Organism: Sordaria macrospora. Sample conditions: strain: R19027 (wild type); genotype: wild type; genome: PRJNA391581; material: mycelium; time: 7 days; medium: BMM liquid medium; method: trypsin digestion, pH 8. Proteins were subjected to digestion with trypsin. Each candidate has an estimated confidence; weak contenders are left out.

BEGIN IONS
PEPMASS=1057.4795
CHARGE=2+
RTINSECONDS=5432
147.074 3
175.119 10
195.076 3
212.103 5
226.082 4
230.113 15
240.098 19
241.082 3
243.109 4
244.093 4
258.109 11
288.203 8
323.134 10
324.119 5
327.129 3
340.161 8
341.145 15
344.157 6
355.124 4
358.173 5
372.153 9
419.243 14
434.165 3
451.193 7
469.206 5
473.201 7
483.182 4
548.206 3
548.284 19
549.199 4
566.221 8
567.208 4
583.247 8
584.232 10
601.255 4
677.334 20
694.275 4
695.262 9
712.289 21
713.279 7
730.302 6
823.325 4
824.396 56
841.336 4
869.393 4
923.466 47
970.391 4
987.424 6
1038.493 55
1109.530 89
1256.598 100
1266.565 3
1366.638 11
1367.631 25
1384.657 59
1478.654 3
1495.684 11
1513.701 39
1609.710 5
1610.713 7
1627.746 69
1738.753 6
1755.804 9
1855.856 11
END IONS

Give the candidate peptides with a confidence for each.
1) EQTQNEQFADVFEEMLR 0.99

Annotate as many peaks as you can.
1256.598 (y10+) | 1109.530 (y9+) | 1627.746 (y13+) | 1384.657 (y11+) | 824.396 (y6+) | 1038.493 (y8+) | 923.466 (y7+) | 1513.701 (y12+) | 1367.631 (y11-NH3+) | 712.289 (b6-H2O+) | 677.334 (y5+) | 240.098 (b2-H2O+) | 548.284 (y4+) | 230.113 (a2+) | 341.145 (b3-H2O+) | 419.243 (y3+) | 258.109 (b2+) | 1366.638 (y11-H2O+) | 1495.684 (y12-H2O+) | 584.232 (b5-NH3+) | 175.119 (y1+) | 1755.804 (y14+) | 372.153 (int. QNE) | 288.203 (y2+) | 583.247 (b5-H2O+) | 340.161 (int. QTQ-H2O) | 1610.713 (y13-NH3+) | 713.279 (b6-NH3+) | 473.201 (int. TQNE) | 344.157 (int. TQN) | 730.302 (b6+) | 987.424 (b8-H2O+) | 469.206 (b4-H2O+) | 358.173 (int. QTQ) | 601.255 (b5+) | 244.093 (int. NE) | 869.393 (y14-H2O++) | 841.336 (b7-NH3+) | 226.082 (int. NE-H2O) | 243.109 (int. QN) | 241.082 (b2-NH3+)

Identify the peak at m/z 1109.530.
The peak at m/z 1109.530 is y9+: the last 9 residues (ADVFEEMLR), charge 1+.

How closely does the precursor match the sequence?
The theoretical m/z is 1057.4784, which gives an error of +1.0 ppm.

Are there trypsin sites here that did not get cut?
None present.

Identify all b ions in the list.
b2, b5 and b6.